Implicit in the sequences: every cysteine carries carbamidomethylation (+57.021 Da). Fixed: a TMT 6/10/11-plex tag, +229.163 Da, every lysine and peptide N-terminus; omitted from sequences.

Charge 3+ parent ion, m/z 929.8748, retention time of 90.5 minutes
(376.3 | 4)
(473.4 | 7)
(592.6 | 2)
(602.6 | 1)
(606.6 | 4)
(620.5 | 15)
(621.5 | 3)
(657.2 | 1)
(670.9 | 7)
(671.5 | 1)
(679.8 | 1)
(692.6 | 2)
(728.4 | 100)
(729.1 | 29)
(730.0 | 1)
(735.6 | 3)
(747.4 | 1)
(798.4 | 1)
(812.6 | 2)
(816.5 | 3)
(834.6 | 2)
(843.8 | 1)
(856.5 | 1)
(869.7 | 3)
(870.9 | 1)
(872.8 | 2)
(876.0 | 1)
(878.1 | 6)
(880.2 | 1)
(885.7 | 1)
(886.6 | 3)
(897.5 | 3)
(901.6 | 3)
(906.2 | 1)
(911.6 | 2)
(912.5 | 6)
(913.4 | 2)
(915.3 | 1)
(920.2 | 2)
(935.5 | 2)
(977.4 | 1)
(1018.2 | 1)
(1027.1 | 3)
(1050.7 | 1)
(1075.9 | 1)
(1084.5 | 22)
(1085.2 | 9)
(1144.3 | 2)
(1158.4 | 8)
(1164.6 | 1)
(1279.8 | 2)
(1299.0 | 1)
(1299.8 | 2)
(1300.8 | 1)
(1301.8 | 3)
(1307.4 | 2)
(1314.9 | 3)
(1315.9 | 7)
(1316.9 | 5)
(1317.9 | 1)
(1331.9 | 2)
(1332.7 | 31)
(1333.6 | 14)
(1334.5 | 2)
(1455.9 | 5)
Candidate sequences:
#1 GKKPIEDPANDTVDFPK (99%)
Modified residues: only the fixed ones; Monoisotopic mass: 2786.5990 Da; Precursor error: +1.3 ppm; Share of listed intensity explained: 65%; Species: Homo sapiens; Neutral mass: 2786.603 Da
Assigned peaks: 376.3 [y1], 473.4 [y2], 606.6 [b5++], 620.5 [y3], 621.5 [y3 13C], 670.9 [b6++], 728.4 [b7++], 735.6 [y4], 812.6 [b9++], 816.5 [y5-H2O], 834.6 [y5], 869.7 [b10++], 935.5 [y6], 1027.1 [b13++], 1084.5 [b14++], 1158.4 [b15++], 1164.6 [y8], 1332.7 [y10], 1333.6 [y10 13C], 1455.9 [b7]

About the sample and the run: Organism(s): Homo sapiens. Cleavage enzyme: trypsin. MS2 spectra: CID, acquired on Orbitrap Fusion Lumos. MS2 resolution: low (0.5 m/z tolerance).